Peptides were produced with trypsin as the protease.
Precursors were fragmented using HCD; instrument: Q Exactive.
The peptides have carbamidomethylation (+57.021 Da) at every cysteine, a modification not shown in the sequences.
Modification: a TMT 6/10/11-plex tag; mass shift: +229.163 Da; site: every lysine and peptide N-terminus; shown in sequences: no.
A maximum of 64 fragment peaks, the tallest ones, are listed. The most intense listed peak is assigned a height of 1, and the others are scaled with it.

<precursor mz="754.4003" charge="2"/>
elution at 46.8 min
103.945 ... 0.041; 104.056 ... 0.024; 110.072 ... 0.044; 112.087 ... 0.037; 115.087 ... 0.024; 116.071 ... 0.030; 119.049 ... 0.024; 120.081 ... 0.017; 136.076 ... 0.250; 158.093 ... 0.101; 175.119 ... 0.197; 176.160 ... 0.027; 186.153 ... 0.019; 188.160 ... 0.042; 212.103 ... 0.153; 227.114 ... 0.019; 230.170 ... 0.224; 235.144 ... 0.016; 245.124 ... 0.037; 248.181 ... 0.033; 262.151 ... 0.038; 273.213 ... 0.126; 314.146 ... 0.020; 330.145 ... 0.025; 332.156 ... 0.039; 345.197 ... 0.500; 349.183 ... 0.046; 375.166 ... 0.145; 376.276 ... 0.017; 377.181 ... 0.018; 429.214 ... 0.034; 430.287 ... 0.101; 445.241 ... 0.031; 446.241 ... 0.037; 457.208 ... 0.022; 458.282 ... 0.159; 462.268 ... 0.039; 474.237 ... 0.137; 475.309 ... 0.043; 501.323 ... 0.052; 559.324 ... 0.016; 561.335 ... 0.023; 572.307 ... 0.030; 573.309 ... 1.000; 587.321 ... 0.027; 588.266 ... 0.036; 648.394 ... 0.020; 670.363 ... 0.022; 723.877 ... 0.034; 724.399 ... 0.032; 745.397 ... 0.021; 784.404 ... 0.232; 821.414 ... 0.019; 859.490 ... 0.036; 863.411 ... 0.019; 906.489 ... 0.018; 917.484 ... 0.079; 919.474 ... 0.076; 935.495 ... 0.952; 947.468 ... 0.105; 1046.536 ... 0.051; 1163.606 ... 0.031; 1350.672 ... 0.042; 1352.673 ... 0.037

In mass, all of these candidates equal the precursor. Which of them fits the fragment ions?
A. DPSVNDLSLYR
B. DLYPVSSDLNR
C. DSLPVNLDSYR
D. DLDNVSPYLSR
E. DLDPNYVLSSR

E, namely DLDPNYVLSSR.

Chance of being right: 99%
Assignments: imm. R-NH3 = 112.087; imm. Y = 136.076; y1-NH3 = 158.093; y1 = 175.119; int(PN) = 212.103; whole tag = 230.170; y2-NH3 = 245.124; y2 = 262.151; y3-NH3 = 332.156; b1 = 345.197; y3 = 349.183; int(PNY) = 375.166; int(NYV) = 377.181; a2 = 430.287; y4-NH3 = 445.241; b2 = 458.282; y4 = 462.268; int(PNYV) = 474.237; y5 = 561.335; b3 = 573.309; int(PNYVL) = 587.321; b4 = 670.363; y6 = 724.399; parent-H2O^2 = 745.397; b5 = 784.404; y7-NH3 = 821.414; y8-H2O = 917.484; a6 = 919.474; y8 = 935.495; b6 = 947.468; b7 = 1046.536; y10 = 1163.606